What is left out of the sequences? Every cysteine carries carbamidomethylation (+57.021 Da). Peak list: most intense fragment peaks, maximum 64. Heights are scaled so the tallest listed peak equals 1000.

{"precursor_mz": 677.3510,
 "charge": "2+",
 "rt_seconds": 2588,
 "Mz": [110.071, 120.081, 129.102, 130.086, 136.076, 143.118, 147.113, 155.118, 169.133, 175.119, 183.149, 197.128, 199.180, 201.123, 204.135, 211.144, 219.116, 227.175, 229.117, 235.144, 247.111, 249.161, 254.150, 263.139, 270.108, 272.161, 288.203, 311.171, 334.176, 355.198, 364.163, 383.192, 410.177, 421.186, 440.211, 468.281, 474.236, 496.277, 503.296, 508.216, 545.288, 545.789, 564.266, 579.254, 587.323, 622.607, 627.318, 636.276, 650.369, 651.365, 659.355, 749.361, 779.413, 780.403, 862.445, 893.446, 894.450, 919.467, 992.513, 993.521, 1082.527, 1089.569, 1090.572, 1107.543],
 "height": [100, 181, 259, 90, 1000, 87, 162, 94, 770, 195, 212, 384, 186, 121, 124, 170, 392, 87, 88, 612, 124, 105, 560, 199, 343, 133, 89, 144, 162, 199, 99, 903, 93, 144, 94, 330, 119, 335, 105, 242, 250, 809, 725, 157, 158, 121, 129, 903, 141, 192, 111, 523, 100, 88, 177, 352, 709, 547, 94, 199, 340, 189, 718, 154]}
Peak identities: 129.102 [y1-H2O]; 130.086 [y1-NH3]; 136.076 [Imm-Y]; 147.113 [y1]; 204.135 [y2]; 254.150 [b3-H2O]; 272.161 [b3]; 334.176 [internal IYG]; 364.163 [y3]; 421.186 [y4]; 474.236 [b5-H2O]; 508.216 [y5]; 579.254 [y6]; 587.323 [b6-H2O]; 636.276 [y7]; 749.361 [y8]; 862.445 [y9]; 919.467 [y10]; 1082.527 [y11]
Call: GTIYGLLGASGCGK - fairly confident
Formula: C58H96N16O19S
Mass error: +8.6 ppm
Backbone bonds with an ion: 11 of 13
Precursor neutral mass: 1352.687 Da
Order not fixed by the main ion series: G1-I3

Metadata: The sample is from Psylliodes chrysocephalus. Recorded for this sample: material: whole body, adult females (pool of 4). The digest was prepared with trypsin. The measurements used Q Exactive as the mass spectrometer and HCD for fragmentation.